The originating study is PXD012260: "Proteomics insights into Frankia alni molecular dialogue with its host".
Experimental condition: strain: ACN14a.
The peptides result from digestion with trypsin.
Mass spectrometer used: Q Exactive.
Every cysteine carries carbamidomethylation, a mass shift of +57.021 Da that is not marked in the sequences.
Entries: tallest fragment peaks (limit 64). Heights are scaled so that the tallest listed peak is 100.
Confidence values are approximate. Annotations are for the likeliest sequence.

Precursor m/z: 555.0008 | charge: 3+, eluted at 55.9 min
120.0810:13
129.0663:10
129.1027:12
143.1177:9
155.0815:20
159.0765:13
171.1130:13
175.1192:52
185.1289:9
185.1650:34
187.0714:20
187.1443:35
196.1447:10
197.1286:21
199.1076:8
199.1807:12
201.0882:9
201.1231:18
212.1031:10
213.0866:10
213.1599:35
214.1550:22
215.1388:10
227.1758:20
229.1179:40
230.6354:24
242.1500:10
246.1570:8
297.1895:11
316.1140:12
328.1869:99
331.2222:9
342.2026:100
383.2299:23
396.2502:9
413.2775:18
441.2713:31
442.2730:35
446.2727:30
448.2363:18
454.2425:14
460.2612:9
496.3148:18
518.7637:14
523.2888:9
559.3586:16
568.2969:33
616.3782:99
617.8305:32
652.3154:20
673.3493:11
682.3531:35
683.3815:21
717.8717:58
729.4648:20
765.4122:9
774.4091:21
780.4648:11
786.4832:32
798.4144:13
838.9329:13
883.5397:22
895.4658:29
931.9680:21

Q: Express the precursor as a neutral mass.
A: With 1.00728 as the proton mass, (m/z − 1.00728) × 3 = 1661.981 Da.

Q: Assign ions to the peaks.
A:
171.1130 → a2
175.1192 → y1
199.1076 → b2
212.1031 → internal-GPG
246.1570 → y2
383.2299 → b4
442.2730 → y9++
446.2727 → y4
496.3148 → b5
559.3586 → y5
616.3782 → y6
729.4648 → y7
780.4648 → b9
786.4832 → y8
883.5397 → y9

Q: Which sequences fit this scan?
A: PTIAIVGAGPGLGLSIAR (99%)

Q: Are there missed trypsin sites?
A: No.